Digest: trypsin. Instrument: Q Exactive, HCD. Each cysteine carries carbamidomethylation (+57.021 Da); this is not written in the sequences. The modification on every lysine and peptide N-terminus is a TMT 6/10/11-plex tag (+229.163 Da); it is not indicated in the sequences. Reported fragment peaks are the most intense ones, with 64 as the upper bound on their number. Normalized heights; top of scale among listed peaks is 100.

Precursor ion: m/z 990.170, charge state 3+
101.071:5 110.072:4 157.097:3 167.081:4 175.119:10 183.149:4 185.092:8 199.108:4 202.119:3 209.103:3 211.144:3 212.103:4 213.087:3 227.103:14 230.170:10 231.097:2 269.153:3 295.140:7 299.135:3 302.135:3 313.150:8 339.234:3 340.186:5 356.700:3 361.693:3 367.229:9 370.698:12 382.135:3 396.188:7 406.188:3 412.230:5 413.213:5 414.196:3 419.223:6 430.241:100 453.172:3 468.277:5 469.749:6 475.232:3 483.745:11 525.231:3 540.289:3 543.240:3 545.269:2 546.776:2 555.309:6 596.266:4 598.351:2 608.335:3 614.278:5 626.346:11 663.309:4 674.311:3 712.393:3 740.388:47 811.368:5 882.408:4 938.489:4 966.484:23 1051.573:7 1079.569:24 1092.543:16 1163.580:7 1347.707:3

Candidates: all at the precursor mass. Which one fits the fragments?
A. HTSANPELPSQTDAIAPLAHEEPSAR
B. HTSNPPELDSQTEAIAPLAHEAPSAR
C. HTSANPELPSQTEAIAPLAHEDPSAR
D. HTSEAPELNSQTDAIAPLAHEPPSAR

C, namely HTSANPELPSQTEAIAPLAHEDPSAR. In terms of matched b and y ions, the counts are 13 for A, 5 for B, 22 for C and 5 for D.

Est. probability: 99%
Annotation: imm Q (101.071), imm H (110.072), int PS-CO (157.097), int PS-H2O (167.081), y1+ (175.119), int LP-CO (183.149), int PS (185.092), int PE-CO (199.108), int AH (209.103), int LP (211.144), int NP (212.103), int DP (213.087), int PE (227.103), whole tag (230.170), int TE (231.097), b3-H2O++ (269.153), int PSQ-H2O (295.140), int TEA (302.135), int PSQ (313.150), a1+ (339.234), int PEL (340.186), b5-H2O++ (361.693), b1+ (367.229), b5++ (370.698), int HED (382.135), y7++ (406.188), y4-H2O+ (412.230), y4-NH3+ (413.213), int PSQT (414.196), b6++ (419.223), y4+ (430.241), int AHED (453.172), b2+ (468.277), b7-NH3++ (475.232), b7++ (483.745), b8++ (540.289), int PSQTE (543.240), y5+ (545.269), y10++ (546.776), b3+ (555.309), a4+ (598.351), b4-H2O+ (608.335), int PSQTEA (614.278), b4+ (626.346), int PLAHED (663.309), y6+ (674.311), a5+ (712.393), b5+ (740.388), y7+ (811.368), y8+ (882.408), a7+ (938.489), b7+ (966.484), a8+ (1051.573), b8+ (1079.569), y10+ (1092.543), y11+ (1163.580), y13+ (1347.707)